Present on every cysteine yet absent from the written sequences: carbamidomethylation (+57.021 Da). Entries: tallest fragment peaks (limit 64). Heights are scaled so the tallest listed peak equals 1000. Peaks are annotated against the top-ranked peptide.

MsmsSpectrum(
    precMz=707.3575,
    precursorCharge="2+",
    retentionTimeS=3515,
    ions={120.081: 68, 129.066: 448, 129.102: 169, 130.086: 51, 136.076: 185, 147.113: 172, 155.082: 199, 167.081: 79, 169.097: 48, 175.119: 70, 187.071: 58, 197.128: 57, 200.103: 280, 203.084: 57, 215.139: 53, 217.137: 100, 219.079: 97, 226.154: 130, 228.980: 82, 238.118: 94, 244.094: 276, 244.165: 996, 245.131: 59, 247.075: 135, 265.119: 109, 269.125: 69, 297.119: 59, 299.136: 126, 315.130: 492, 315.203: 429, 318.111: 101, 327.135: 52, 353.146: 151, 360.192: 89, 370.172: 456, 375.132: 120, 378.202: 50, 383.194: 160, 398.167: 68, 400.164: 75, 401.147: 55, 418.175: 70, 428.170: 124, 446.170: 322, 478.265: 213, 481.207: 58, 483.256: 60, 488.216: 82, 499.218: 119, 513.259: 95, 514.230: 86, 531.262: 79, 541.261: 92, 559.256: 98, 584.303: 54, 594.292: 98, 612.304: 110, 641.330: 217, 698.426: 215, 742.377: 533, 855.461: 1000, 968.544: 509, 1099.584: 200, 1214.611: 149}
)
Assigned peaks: 147.11 y1 +K; 244.17 y2 +P; 315.20 y3 +A; 478.27 y4 +Y; 641.33 y5 +Y; 742.38 y6 +T; 855.46 y7 +L; 968.54 y8 +I; 1099.58 y9 +M; 1214.61 y10 +D; 129.07 b2 +AG; 200.10 b3 +A; 315.13 b4 +D; 446.17 b5 +M; 559.26 b6 +I; 129.10 y1-18; 130.09 y1-17; 226.15 y2-18; 297.12 b4-18; 418.18 a5; 531.26 a6; 169.10 int(AP); 187.07 int(AD); 197.13 int(LT-18); 215.14 int(LT); 217.14 int(MI-28); 219.08 int(DM-28); 244.09 int(GAD); 245.13 int(MI); 247.08 int(DM); 265.12 int(TY); 299.14 int(YY-28); 318.11 int(ADM); 327.14 int(YY); 360.19 int(LTY-18); 375.13 int(GADM); 378.20 int(LTY); 499.22 int(TYYA); 136.08 imm(Y)
Proposed sequence: AGADMILTYYAPK - very high
Elemental formula: C65H100N14O19S
Theoretical neutral mass: 1412.7010 Da
Precursor mass error: -0.4 ppm
Matched intensity: 75%
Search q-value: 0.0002
Neutral mass: 1412.700 Da
Order not shown by the fragments: A1-G2

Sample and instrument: Sample conditions: organism: Metallosphaera javensis and Candidatus Micrarchaeota ARM-1; material: whole cells; treatment: co-culture with symbiont ARM-1. Peptides were produced with trypsin as the protease. Instrument and fragmentation method: Orbitrap Exploris 480, HCD.